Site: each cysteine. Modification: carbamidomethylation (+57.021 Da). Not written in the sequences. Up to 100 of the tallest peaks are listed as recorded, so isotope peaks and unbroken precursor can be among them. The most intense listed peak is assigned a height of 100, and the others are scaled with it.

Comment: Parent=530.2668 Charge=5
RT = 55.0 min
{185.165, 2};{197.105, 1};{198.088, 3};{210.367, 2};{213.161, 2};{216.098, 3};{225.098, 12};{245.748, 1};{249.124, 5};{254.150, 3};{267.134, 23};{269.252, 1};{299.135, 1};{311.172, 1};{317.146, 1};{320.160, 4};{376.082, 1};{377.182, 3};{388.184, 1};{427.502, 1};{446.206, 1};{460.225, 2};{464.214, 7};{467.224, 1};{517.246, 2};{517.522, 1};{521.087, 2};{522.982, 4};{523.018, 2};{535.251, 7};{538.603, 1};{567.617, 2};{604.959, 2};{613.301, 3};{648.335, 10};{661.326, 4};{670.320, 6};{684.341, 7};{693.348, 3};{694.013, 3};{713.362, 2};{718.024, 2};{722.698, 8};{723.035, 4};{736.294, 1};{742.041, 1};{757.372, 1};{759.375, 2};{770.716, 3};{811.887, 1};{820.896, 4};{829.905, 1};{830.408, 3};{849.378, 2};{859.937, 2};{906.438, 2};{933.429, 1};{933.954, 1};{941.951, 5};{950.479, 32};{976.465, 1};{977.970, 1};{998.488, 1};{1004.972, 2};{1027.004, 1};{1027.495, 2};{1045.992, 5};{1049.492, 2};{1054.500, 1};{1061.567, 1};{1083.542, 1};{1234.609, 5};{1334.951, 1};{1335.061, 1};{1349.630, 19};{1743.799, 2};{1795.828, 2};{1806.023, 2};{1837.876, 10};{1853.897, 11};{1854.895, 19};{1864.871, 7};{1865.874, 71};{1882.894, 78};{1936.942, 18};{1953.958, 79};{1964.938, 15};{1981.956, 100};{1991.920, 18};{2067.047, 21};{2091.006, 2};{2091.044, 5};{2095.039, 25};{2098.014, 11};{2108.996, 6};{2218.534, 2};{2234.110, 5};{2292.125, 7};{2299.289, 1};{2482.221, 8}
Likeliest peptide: SHQKRTPDFHDKYGNAVLASGATF
Match confidence: 0.99
Lower-ranked matches: none in contention
Modifications: none
Elemental formula: C117H175N35O36
Theoretical neutral mass: 2646.2939 Da
Precursor mass error: +1.4 ppm
Bond coverage: 14 of 23
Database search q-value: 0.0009
Organism: Homo sapiens
Observed mass: 2646.298 Da
Residues the ladder does not order: S1-H2, Q3-P7, F9-H10, K12-Y13, G14-N15, S20-G21
Ions assigned: 185.165 [VL-28 internal]; 197.105 [a2]; 198.088 [ASG-18 internal]; 213.161 [VL internal]; 216.098 [ASG internal]; 225.098 [b2]; 249.124 [y2-18]; 267.134 [y2]; 317.146 [SGAT internal]; 320.160 [y3-18]; 377.182 [y4-18]; 464.214 [y5-18]; 535.251 [y6-18]; 604.959 [y17^3+]; 648.335 [y7-18]; 661.326 [b17^3+]; 722.698 [b19^3+]; 723.035 [b19^3+ isotope]; 770.716 [b21^3+]; 811.887 [b13-18^2+]; 820.896 [b13^2+]; 906.438 [b15^2+]; 933.429 [b16-17^2+]; 941.951 [b16^2+]; 950.479 [b8]; 1083.542 [b19^2+]; 1234.609 [b10]; 1349.630 [b11]; 1795.828 [y17-17]; 1854.895 [a16]; 1864.871 [b16-18]; 1865.874 [b16-17]; 1882.894 [b16]; 1953.958 [a17]; 1964.938 [b17-17]; 1981.956 [b17]; 2067.047 [a18]; 2095.039 [b18]; 2292.125 [b21-18]; 2482.221 [b23]

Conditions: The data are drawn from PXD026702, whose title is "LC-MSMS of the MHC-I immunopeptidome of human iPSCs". Sampled organism(s): Homo sapiens. The study profiles MHC class I-presented peptides of human induced pluripotent stem cells to find pluripotency-associated peptides that could serve as shared tumor-specific antigens. Three iPSC lines were analysed either untreated or after interferon gamma treatment to raise MHC-I levels, each in two technical injections. The peptides were measured without protease digestion. The data come from Q Exactive HF.